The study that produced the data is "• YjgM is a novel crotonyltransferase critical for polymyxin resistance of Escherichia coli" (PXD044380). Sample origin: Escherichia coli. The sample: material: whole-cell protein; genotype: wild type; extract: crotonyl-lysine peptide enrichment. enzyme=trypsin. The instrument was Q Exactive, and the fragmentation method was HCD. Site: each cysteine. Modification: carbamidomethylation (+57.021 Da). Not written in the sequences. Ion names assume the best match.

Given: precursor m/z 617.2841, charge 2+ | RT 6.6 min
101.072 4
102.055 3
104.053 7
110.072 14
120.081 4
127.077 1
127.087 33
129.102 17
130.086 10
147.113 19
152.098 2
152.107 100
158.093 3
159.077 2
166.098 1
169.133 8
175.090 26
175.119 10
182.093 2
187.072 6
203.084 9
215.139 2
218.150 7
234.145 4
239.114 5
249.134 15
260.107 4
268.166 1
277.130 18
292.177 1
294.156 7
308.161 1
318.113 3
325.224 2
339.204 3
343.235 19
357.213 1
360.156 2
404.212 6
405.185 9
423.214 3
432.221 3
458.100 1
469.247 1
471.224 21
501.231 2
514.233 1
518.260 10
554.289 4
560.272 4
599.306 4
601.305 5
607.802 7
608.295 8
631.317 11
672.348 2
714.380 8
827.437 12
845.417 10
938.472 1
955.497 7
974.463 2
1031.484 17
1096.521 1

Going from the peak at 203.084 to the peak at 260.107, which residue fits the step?
The residue matching the gap of 57.023 is glycine (G), residue mass 57.021.

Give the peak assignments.
| m/z | ion |
|---|---|
| 102.055 | E immonium |
| 104.053 | M immonium |
| 129.102 | y1-H2O+ |
| 130.086 | y1-NH3+ |
| 147.113 | y1+ |
| 175.090 | a2+ |
| 203.084 | b2+ |
| 218.150 | y2+ |
| 260.107 | b3+ |
| 318.113 | internal MGE |
| 404.212 | y4+ |
| 423.214 | y7++ |
| 501.231 | y5-NH3+ |
| 514.233 | internal GEMK[Crotonyl] |
| 518.260 | y5+ |
| 714.380 | y6+ |
| 845.417 | y7+ |
| 974.463 | y8+ |
| 1031.484 | y9+ |

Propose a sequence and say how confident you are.
AMGEMK[Crotonyl]NGEAK
Conf.: high, 99%

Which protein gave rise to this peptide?
Pole-localizer protein TmaR (tmaR, P0A8M8), residues 99 to 109.